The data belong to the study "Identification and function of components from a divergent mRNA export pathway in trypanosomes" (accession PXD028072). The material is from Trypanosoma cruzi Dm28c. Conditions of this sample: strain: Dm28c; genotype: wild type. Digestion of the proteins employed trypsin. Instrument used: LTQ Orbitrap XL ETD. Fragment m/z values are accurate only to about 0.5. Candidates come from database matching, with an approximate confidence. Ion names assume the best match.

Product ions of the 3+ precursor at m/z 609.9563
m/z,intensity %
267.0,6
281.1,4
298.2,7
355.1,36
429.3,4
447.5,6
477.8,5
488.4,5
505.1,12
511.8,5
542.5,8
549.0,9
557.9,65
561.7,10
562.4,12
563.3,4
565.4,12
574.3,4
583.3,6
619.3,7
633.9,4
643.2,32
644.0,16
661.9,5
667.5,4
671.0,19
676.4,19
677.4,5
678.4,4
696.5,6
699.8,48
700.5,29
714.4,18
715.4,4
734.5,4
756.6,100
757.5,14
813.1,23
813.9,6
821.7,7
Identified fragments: 562.4 = y6, 619.3 = y7 +G, 676.4 = y8 +G, 477.8 = y10^2+ +DY, 557.9 = y11^2+ +C(cam), 671.0 = y13^2+ +LL, 714.4 = b7, 633.9 = b12^2+, 734.5 = b15^2+ +GGS, 549.0 = y11-H2O^2+, 583.3 = b6-H2O, 696.5 = b7-H2O, 563.3 = y6 M+1, 677.4 = y8 M+1, 715.4 = b7 M+1
Suggested sequence: DASTLLLC(cam)DYGGGGSSVR, probability 0.90
Mods: carbamidomethylation on C8
Molecular formula: C75H122N22O29S
Bonds covered: 7 of 17
From protein: Flagellum-adhesion glycoprotein (TCDM_03244, V5BP43)
Organism: Trypanosoma cruzi
Precursor neutral mass: 1826.847 Da